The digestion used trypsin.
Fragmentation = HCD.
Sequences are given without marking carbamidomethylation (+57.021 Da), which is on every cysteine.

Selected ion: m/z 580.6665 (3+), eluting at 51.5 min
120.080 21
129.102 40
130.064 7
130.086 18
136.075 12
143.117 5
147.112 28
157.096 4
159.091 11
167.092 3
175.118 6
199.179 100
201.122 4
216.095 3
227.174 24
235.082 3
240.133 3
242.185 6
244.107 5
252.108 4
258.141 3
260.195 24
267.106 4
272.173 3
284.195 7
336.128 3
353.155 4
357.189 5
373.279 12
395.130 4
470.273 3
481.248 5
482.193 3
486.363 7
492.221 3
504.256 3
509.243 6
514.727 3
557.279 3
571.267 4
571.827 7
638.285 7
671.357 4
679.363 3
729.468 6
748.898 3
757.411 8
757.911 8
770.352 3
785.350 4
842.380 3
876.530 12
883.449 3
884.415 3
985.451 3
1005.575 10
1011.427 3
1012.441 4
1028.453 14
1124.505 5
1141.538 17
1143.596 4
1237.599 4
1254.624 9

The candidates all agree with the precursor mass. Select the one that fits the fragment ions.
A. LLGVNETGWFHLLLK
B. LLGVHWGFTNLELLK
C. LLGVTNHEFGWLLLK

Choice C, LLGVTNHEFGWLLLK. How many b and y ions match? 9 for A, 7 for B and 12 for C.

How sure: 99%
Annotated peaks: immonium F 120.08; y1-H2O 129.10; y1-NH3 130.09; y1 147.11; internal-GV 157.10; immonium W 159.09; a2 199.18; internal-VT 201.12; internal-TN 216.10; b2 227.17; internal-GVT-H2O 240.13; y2-H2O 242.19; internal-GW 244.11; internal-NH 252.11; internal-GVT 258.14; y2 260.20; internal-HE 267.11; b3 284.20; internal-TNH 353.16; internal-GWL 357.19; y3 373.28; internal-GWLL 470.27; y4 486.36; internal-FGWL 504.26; y11++ 679.36; y6 729.47; y13-NH3++ 748.90; y13++ 757.41; y13++ M+1 757.91; y7 876.53; y8 1005.58; b11-NH3 1237.60; b11 1254.62